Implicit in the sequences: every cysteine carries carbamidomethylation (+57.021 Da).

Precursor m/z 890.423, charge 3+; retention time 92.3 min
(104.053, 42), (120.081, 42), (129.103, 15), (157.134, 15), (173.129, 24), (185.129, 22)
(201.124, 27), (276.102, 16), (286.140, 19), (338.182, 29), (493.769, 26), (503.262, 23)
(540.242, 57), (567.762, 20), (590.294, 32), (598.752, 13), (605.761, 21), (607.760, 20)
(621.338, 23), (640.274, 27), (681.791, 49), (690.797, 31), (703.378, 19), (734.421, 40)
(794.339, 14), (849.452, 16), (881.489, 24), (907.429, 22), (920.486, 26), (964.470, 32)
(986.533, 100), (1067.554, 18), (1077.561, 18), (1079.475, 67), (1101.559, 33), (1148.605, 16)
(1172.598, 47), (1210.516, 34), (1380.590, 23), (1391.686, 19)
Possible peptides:
#1 IAQNDHDLGDMSTVADPSVISHLFS [90%]
Chemical formula: C114H177N31O41S | Share of listed intensity explained: 71% | Backbone bonds with an ion: 11 of 24 | Protein match: Acetyl-coenzyme A synthetase, cytoplasmic (ACSS2, Q9NR19) | Position in protein: 670-694 | Measured neutral mass: 2668.247 Da
Peaks accounted for: 104.053: imm(M); 120.081: imm(F); 157.134: a2; 173.129: TV-CO internal; 185.129: b2; 201.124: TV internal; 286.140: DLG internal; 338.182: ISH internal; 493.769: y9^2; 503.262: y4; 540.242: b10^2; 590.294: y5; 605.761: b11^2; 621.338: PSVISH internal; 640.274: b12-H2O^2; 690.797: b13-H2O^2; 703.378: y6; 794.339: b7; 907.429: b8; 986.533: y9; 1079.475: b10; 1101.559: y10; 1172.598: y11; 1210.516: b11; 1380.590: b13-H2O
Likely also present: GMSIDQALAQLEFNDK, charge 2, m/z 890.43; its peaks: 276.102: b3; 964.470: y8; 1077.561: y9; 1391.686: y12

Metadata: Sample organism: Homo sapiens. Experimental condition: material: kidney tissue; method: LC-MS/MS, Q Exactive HF. The fragmentation method was HCD.